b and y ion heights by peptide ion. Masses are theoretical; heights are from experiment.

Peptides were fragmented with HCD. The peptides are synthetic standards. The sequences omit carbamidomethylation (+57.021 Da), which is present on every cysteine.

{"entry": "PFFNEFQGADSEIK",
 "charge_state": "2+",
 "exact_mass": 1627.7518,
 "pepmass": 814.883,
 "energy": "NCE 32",
 "peak_list": [[147.1128, 0.280, "y1+"], [245.1284, 1.000, "b2+"], [260.1969, 0.330, "y2+"], [389.2395, 0.030, "y3+"], [392.1969, 0.230, "b3+"], [476.2715, 0.310, "y4+"], [506.2398, 0.150, "b4+"], [562.2669, 0.020, "y10++"], [591.2985, 0.150, "y5+"], [635.2824, 0.230, "b5+"], [662.3356, 0.100, "y6+"], [719.3570, 0.590, "y7+"], [782.3508, 0.060, "b6+"], [847.4156, 0.220, "y8+"], [910.4094, 0.060, "b7+"], [967.4308, 0.030, "b8+"], [994.4840, 0.530, "y9+"], [1123.5266, 0.220, "y10+"], [1153.4949, 0.030, "b10+"], [1237.5696, 0.380, "y11+"], [1240.5270, 0.020, "b11+"], [1369.5696, 0.040, "b12+"], [1384.6379, 0.420, "y12+"], [1531.7063, 0.110, "y13+"]]}

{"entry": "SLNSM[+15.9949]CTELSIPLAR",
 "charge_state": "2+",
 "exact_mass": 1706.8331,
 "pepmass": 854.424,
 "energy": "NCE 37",
 "peak_list": [[175.1190, 0.180, "y1+"], [201.1234, 0.130, "b2+"], [246.1561, 0.070, "y2+"], [315.1663, 0.050, "b3+"], [359.2401, 0.030, "y3+"], [402.1983, 0.040, "b4+"], [456.2929, 1.000, "y4+"], [549.2337, 0.020, "b5+"], [569.3770, 0.140, "y5+"], [656.4090, 0.350, "y6+"], [769.4930, 0.270, "y7+"], [898.5356, 0.210, "y8+"], [999.5833, 0.230, "y9+"], [1159.6140, 0.270, "y10+"], [1306.6494, 0.020, "y11+"], [1393.6814, 0.020, "y12+"]]}

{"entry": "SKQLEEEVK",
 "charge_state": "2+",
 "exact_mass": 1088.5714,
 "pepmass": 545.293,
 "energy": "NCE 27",
 "peak_list": [[147.1128, 0.220, "y1+"], [216.1343, 0.830, "b2+"], [246.1812, 0.360, "y2+"], [344.1928, 0.290, "b3+"], [375.2238, 0.070, "y3+"], [422.7060, 0.010, "b7++"], [437.7295, 0.030, "y7++"], [457.2769, 0.090, "b4+"], [501.7769, 0.230, "y8++"], [504.2664, 0.160, "y4+"], [586.3195, 0.060, "b5+"], [633.3090, 0.270, "y5+"], [715.3621, 0.040, "b6+"], [746.3931, 0.620, "y6+"], [844.4047, 0.180, "b7+"], [874.4517, 1.000, "y7+"], [943.4731, 0.120, "b8+"]]}

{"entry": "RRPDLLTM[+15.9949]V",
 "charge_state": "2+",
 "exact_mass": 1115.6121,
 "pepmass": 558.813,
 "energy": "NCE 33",
 "peak_list": [[118.0863, 0.133, "y1+"], [263.1483, 1.000, "b4++"], [265.1216, 0.217, "y2+"], [313.2095, 0.150, "b2+"], [319.6903, 0.217, "b5++"], [366.1693, 0.217, "y3+"], [376.2323, 0.333, "b6++"], [426.7561, 0.400, "b7++"], [500.2738, 0.250, "b8++"], [525.2892, 0.567, "b4+"], [592.3375, 0.117, "y5+"], [638.3733, 0.067, "b5+"], [751.4573, 0.067, "b6+"]]}

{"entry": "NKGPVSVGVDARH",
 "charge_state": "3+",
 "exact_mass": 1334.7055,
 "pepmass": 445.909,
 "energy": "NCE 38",
 "peak_list": [[156.0768, 0.260, "y1+"], [192.1111, 0.060, "y3++"], [243.1452, 0.140, "b2+"], [249.6246, 0.070, "y4++"], [292.1635, 0.030, "b6++"], [299.1588, 0.080, "y5++"], [300.1666, 0.160, "b3+"], [312.1779, 0.110, "y2+"], [327.6695, 0.080, "y6++"], [383.2150, 1.000, "y3+"], [397.2194, 0.090, "b4+"], [496.2878, 0.120, "b5+"], [498.2419, 0.770, "y4+"], [547.2911, 0.010, "y11++"], [583.3198, 0.240, "b6+"], [597.3104, 0.130, "y5+"], [654.3318, 0.870, "y6+"], [739.4097, 0.040, "b8+"], [753.4002, 0.090, "y7+"], [840.4323, 0.150, "y8+"], [939.5007, 0.030, "y9+"]]}

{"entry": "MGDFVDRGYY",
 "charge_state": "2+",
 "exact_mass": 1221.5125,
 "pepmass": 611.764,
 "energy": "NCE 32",
 "peak_list": [[182.0812, 0.290, "y1+"], [189.0692, 0.240, "b2+"], [304.0962, 0.580, "b3+"], [345.1445, 0.030, "y2+"], [451.1646, 0.050, "b4+"], [558.2671, 0.270, "y4+"], [673.2940, 0.660, "y5+"], [772.3624, 0.800, "y6+"], [821.3610, 0.050, "b7+"], [878.3825, 0.120, "b8+"], [919.4308, 0.650, "y7+"], [1034.4578, 0.380, "y8+"], [1041.4458, 0.120, "b9+"], [1091.4792, 1.000, "y9+"]]}

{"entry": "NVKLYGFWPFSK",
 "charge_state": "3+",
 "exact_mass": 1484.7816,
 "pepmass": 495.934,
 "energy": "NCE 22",
 "peak_list": [[214.1186, 0.060, "b2+"], [234.1448, 0.050, "y2+"], [239.6366, 0.210, "y4++"], [332.6763, 0.130, "y5++"], [381.2133, 0.040, "y3+"], [406.2105, 0.040, "y6++"], [411.7291, 0.020, "b7++"], [455.2976, 0.020, "b4+"], [478.2660, 1.000, "y4+"], [504.7687, 0.070, "b8++"], [516.2529, 0.010, "y8++"], [618.3610, 0.030, "b5+"], [636.8424, 0.230, "y10++"], [664.3453, 0.290, "y5+"], [675.3824, 0.170, "b6+"], [686.3766, 0.050, "y11++"], [811.4138, 0.030, "y6+"], [822.4509, 0.370, "b7+"], [868.4352, 0.040, "y7+"], [1008.5302, 0.040, "b8+"]]}

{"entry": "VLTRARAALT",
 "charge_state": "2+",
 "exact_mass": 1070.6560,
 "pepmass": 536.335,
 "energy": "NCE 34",
 "peak_list": [[120.0655, 0.398, "y1+"], [213.1598, 0.518, "b2+"], [233.1496, 0.265, "y2+"], [314.2074, 0.048, "b3+"], [349.2270, 0.554, "b6++"], [379.7352, 0.060, "y7++"], [384.7456, 0.193, "b7++"], [420.2641, 0.554, "b8++"], [430.2591, 0.205, "y8++"], [470.3085, 0.145, "b4+"], [476.8062, 1.000, "b9++"], [486.8011, 0.157, "y9++"], [531.3250, 0.096, "y5+"], [541.3456, 0.024, "b5+"], [602.3621, 0.374, "y6+"], [859.5108, 0.048, "y8+"]]}

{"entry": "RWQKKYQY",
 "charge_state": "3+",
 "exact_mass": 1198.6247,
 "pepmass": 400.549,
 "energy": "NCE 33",
 "peak_list": [[172.0975, 0.060, "b2++"], [182.0812, 1.000, "y1+"], [300.1743, 0.040, "b4++"], [310.1397, 0.070, "y2+"], [343.1877, 0.660, "b2+"], [364.2217, 0.290, "b5++"], [445.7534, 0.420, "b6++"], [471.2463, 0.680, "b3+"], [509.7827, 0.130, "b7++"], [599.3412, 0.750, "b4+"], [601.2980, 0.040, "y4+"], [727.4362, 0.280, "b5+"], [729.3930, 0.070, "y5+"]]}

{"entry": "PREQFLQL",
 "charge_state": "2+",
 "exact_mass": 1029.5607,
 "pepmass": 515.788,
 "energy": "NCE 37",
 "peak_list": [[132.1019, 0.210, "y1+"], [254.1611, 0.100, "b2+"], [256.1348, 0.110, "b4++"], [260.1605, 0.050, "y2+"], [329.6690, 0.060, "b5++"], [383.2037, 0.070, "b3+"], [386.2110, 0.020, "b6++"], [511.2623, 0.570, "b4+"], [658.3307, 1.000, "b5+"], [771.4148, 0.470, "b6+"], [899.4734, 0.110, "b7+"]]}

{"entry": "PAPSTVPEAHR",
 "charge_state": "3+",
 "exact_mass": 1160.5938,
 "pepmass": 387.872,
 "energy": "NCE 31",
 "peak_list": [[169.0972, 0.180, "b2+"], [175.1190, 0.340, "y1+"], [192.1111, 0.020, "y3++"], [266.1499, 0.030, "b3+"], [305.1588, 0.440, "y5++"], [312.1779, 0.060, "y2+"], [353.1819, 0.040, "b4+"], [383.2150, 0.400, "y3+"], [454.2296, 0.140, "b5+"], [494.2484, 0.050, "b10++"], [497.2592, 0.030, "y9++"], [512.2576, 0.340, "y4+"], [553.2980, 0.020, "b6+"], [609.3104, 1.000, "y5+"], [708.3787, 0.050, "y6+"], [809.4265, 0.060, "y7+"], [896.4584, 0.060, "y8+"]]}

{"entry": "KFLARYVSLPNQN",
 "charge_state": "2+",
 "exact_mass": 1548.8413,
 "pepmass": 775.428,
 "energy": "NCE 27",
 "peak_list": [[133.0608, 0.040, "y1+"], [261.1194, 0.140, "y2+"], [276.1707, 0.030, "b2+"], [375.1623, 0.040, "y3+"], [460.2918, 0.020, "b4+"], [472.2150, 1.000, "y4+"], [539.8240, 0.040, "b9++"], [585.2991, 0.090, "y5+"], [588.3504, 0.060, "b10++"], [616.3929, 0.030, "b5+"], [645.3719, 0.110, "b11++"], [672.3311, 0.060, "y6+"], [709.4012, 0.300, "b12++"], [779.4563, 0.030, "b6+"], [878.5247, 0.250, "b7+"], [965.5567, 0.100, "b8+"], [1078.6407, 0.940, "b9+"], [1161.6011, 0.030, "y10+"], [1274.6852, 0.040, "y11+"], [1289.7365, 0.080, "b11+"], [1421.7535, 0.040, "y12+"]]}

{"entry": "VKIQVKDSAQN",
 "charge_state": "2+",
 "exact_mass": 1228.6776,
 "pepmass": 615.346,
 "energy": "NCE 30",
 "peak_list": [[133.0608, 0.430, "y1+"], [228.1707, 0.900, "b2+"], [261.1194, 0.100, "y2+"], [341.2547, 0.280, "b3+"], [549.3193, 0.280, "b10++"], [565.8118, 0.280, "y10++"], [568.3817, 0.180, "b5+"], [662.3104, 0.410, "y6+"], [761.3788, 0.410, "y7+"], [889.4374, 0.430, "y8+"], [969.5728, 0.270, "b9+"], [1002.5214, 1.000, "y9+"]]}